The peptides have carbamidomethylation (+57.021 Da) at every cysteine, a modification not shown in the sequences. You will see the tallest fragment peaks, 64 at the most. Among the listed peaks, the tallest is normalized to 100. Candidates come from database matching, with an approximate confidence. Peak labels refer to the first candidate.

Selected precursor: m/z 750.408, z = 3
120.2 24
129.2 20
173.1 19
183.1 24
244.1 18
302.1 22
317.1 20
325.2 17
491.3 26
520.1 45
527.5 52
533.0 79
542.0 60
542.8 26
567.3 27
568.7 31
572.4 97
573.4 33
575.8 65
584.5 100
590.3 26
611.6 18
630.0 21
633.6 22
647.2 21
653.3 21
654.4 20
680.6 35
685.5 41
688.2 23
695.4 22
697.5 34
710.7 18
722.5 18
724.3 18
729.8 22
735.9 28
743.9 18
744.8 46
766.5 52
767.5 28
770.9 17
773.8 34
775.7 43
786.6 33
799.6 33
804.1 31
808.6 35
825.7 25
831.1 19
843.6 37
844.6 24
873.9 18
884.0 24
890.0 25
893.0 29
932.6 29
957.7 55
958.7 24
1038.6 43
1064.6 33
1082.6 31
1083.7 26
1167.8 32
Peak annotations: 572.4 y6+; 685.5 y7+ +I; 786.6 y8+ +T; 843.6 y9+ +G; 957.7 y10+ +N; 1167.8 y12+ +PL; 584.5 y12++; 653.3 b5+; 766.5 b6+ +I; 491.3 b9++ +TGG; 1082.6 b10+ +T; 542.0 b10++; 590.3 b11++ +P; 647.2 b12++ +L; 129.2 y1-H2O+; 1064.6 b10-H2O+; 744.8 precursor-H2O+++; 573.4 y6+ isotope; 767.5 b6+ isotope; 844.6 y9+ isotope; 958.7 y10+ isotope; 1083.7 b10+ isotope
Interpretation: MDRIHITGGTPLNGTIPISGAK [0.90]
Chemical formula: C97H165N29O30S
Backbone bonds with an ion: 10 of 21
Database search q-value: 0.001
From protein: UDP-N-acetylglucosamine 1-carboxyvinyltransferase (murA, A9W480)
Position in protein: 1-22
Order taken from the database: M1-H5, T7-G9, P17-K22

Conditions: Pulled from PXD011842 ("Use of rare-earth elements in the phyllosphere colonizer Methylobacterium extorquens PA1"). The material is from Methylorubrum extorquens PA1. Sample conditions: strain: PA1; material: bacterial cells. Enzyme: trypsin. Instrument: Orbitrap Fusion; fragmentation: HCD. Fragment tolerance: 0.5 m/z.